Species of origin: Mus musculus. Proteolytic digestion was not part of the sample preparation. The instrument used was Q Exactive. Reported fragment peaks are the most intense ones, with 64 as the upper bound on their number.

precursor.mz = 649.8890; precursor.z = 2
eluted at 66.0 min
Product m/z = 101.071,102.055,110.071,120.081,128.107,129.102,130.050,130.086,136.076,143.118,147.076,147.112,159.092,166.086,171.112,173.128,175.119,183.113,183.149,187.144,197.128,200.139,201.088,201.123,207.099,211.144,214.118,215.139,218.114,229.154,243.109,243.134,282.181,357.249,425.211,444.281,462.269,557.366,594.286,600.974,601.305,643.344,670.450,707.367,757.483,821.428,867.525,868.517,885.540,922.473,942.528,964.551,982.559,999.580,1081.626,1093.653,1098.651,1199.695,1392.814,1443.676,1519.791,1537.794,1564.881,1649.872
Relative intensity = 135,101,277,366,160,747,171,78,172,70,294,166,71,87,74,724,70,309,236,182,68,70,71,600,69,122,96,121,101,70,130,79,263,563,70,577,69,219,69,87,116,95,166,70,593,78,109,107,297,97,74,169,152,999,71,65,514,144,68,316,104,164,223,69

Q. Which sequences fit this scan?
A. VTVNQSLLSPLK
Posterior probability: 99%

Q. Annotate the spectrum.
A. y9 (999.58) | y1-H2O (129.10) | a2 (173.13) | b2 (201.12) | y7 (757.48) | y4 (444.28) | y3 (357.25) | y10 (1098.65) | b2-H2O (183.11) | y8 (885.54) | b3-H2O (282.18) | internal-PL-CO (183.15) | y5 (557.37) | y1 (147.11) | y6 (670.45) | y9-NH3 (982.56) | y11 (1199.70) | imm. Q (101.07) | internal-NQ (243.11) | internal-PL (211.14) | y8-H2O (867.53) | y8-NH3 (868.52) | internal-VN (214.12) | y1-NH3 (130.09) | b9 (942.53) | y10-NH3 (1081.63)

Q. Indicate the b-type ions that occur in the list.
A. b2 and b9.